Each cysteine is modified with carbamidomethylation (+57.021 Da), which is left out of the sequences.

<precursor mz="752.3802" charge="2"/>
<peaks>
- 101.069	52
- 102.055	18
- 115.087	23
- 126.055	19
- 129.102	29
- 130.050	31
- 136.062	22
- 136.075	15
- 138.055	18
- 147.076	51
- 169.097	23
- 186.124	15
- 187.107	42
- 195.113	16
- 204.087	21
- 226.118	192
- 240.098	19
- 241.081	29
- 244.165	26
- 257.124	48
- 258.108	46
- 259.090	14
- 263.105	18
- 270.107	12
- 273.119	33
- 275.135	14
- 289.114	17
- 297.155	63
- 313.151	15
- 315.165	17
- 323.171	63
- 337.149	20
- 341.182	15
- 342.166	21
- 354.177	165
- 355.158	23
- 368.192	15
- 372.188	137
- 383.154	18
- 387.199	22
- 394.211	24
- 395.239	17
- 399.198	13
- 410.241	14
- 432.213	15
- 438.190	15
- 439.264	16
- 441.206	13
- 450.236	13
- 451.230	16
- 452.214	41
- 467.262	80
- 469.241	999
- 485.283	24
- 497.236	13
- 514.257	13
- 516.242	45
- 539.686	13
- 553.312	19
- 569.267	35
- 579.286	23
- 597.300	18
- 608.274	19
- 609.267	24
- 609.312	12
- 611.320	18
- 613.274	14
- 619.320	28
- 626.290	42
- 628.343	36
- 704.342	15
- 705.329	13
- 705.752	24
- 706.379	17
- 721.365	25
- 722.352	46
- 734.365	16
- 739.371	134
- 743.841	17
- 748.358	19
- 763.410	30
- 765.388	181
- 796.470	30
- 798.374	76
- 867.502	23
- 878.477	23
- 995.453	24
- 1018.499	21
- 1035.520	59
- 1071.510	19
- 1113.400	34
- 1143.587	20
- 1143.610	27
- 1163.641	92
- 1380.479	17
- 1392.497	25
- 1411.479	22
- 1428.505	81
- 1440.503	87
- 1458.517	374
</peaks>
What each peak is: y1 at 147.076, y2 at 275.135, y3 at 372.188, y4 at 469.241, y5 at 597.300, y7 at 765.388, y8 at 878.477, b3 at 273.119, b6 at 626.290, b7 at 739.371, b10 at 1035.520, y1-NH3 at 130.050, y2-H2O at 257.124, y2-NH3 at 258.108, y3-H2O at 354.177, y3-NH3 at 355.158, y4-H2O at 451.230, y4-NH3 at 452.214, y7-NH3 at 748.358, b6-H2O at 608.274, b6-NH3 at 609.267, b7-H2O at 721.365, b7-NH3 at 722.352, b10-NH3 at 1018.499, internal PA at 169.097, internal PP at 195.113, internal QP at 226.118, internal PAQ at 297.155, internal QPP at 323.171, internal PAQP at 394.211, internal QLPA at 410.241, internal PQQL at 467.262, internal PAQPPQ at 619.320
Leading candidate: SGQPQQLPAQPPQQ
Conf.: high
Modified residues: none | Calculated monoisotopic mass: 1502.7478 Da | Mass error: -1.3 ppm | Explained intensity: 58% | From protein: TFG protein (Tfg, Q9Z1A1) | Organism: Mus musculus | Neutral mass: 1502.746 Da | Residues whose order the peaks leave open: S1-Q3, P4-Q6, P8-A9

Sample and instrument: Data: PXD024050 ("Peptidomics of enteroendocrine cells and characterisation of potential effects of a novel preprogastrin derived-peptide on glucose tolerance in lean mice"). The biological material was derived from Mus musculus. The peptides under study were measured in the absence of a protease digestion step. Data acquired on Q Exactive.